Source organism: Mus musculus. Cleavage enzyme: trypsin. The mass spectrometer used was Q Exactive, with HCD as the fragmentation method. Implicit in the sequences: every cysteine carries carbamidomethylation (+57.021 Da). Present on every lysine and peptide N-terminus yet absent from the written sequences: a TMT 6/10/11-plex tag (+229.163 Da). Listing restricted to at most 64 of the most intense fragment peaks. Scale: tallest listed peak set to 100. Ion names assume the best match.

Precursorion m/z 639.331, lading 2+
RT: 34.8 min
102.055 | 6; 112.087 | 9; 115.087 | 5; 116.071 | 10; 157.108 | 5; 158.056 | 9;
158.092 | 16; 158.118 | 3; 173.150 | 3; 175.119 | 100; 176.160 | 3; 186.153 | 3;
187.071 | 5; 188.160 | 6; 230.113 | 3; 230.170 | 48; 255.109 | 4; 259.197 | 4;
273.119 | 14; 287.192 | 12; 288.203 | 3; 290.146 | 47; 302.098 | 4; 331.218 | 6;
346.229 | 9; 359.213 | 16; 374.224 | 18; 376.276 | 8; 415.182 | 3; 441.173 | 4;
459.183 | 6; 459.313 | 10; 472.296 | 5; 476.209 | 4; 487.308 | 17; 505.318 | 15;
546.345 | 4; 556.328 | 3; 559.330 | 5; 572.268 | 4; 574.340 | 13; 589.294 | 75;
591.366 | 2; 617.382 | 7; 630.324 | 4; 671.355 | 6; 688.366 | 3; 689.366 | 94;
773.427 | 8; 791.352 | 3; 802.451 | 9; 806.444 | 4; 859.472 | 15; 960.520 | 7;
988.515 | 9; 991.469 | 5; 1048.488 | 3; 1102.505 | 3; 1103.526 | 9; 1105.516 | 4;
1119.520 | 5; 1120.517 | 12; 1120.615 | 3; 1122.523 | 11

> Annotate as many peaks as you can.
175.119 y1; 290.146 y2; 476.209 y4; 589.294 y5; 791.352 y7; 991.469 y9; 287.192 b1; 374.224 b2; 487.308 b3; 574.340 b4; 689.366 b5; 802.451 b6; 859.472 b7; 988.515 b8; 157.108 y1-H2O; 158.092 y1-NH3; 273.119 y2-NH3; 459.183 y4-NH3; 572.268 y5-NH3; 556.328 b4-H2O; 671.355 b5-H2O; 259.197 a1; 346.229 a2; 459.313 a3; 546.345 a4; 960.520 a8; 630.324 precursor-H2O++; 187.071 internal GE; 302.098 internal GED; 415.182 internal DLGE; 102.055 imm E; 112.087 imm R-NH3; 230.170 tag ion

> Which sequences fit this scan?
GSLSDLGEDR (very strong)